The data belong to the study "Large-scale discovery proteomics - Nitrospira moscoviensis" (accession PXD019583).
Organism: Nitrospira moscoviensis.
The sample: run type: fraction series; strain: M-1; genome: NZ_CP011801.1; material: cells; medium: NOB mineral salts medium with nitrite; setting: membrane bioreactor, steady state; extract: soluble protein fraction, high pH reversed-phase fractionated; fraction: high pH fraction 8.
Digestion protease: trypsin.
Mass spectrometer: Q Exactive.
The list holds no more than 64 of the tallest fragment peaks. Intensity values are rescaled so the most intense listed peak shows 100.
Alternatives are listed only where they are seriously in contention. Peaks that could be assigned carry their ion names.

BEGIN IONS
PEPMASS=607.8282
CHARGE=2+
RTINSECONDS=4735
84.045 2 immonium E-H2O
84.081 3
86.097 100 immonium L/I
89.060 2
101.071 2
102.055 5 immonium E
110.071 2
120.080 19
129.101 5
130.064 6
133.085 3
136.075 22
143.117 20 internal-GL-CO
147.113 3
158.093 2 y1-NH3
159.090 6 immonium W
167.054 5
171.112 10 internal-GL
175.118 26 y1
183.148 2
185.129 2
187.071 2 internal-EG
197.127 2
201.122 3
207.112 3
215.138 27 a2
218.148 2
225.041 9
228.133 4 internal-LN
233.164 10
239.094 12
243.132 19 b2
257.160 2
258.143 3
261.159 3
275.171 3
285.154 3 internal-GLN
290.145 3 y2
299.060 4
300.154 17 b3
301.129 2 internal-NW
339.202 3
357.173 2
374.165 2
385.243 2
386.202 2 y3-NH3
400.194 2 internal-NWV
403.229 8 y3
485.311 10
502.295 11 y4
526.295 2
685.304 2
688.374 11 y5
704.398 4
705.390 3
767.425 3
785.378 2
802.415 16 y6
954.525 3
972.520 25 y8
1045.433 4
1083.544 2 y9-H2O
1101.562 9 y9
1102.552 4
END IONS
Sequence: IEGLNWVLDR (99%)
PTMs: none | Formula: C55H87N15O16 | Theoretical neutral mass: 1213.6455 Da | Mass error: -3.0 ppm | Matched intensity: 66% | Backbone bonds with an ion: 9 of 9 | Protein: Uncharacterized protein (NITMOv2_0252, A0A0K2G6U1) | Location: 41-50 | Protein's organism: Nitrospira moscoviensis | Residues the ladder does not order: none